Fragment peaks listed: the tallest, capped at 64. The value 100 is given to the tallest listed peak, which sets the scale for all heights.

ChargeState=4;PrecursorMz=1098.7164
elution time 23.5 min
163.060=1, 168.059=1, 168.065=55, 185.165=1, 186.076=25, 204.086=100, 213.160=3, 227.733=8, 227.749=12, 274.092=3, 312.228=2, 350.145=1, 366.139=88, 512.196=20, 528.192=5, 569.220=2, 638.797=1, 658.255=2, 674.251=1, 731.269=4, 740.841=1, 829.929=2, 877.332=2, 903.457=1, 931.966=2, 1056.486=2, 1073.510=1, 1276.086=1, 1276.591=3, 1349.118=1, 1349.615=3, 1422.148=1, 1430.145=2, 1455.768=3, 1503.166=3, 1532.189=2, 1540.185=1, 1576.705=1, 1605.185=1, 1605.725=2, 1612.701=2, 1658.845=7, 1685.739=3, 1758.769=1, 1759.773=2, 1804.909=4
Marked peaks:
* 204.086 = HexNAc oxonium
* 366.139 = HexHexNAc oxonium
* 168.065 = HexNAc-2H2O oxonium
* 186.076 = HexNAc-H2O oxonium
* 512.196 = HexHexNAcFuc oxonium
* 1658.845 = Y1
* 528.192 = Hex2HexNAc oxonium
* 1804.909 = Y1+Fuc
* 274.092 = NeuAc-H2O oxonium
* 1455.768 = Y0
* 213.160 = b2
* 312.228 = b3
* 1056.486 = y10-NH3
* 829.929 = Y1^2
* 185.165 = a2
* 1073.510 = y10
Proposed peptide: VLVAPPSEEANTTK carrying about 2936 Da of N-glycan of unsettled composition
Confidence: 0.90
Runners-up: none close

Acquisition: Protein digestion was performed with trypsin. Fragmentation = HCD.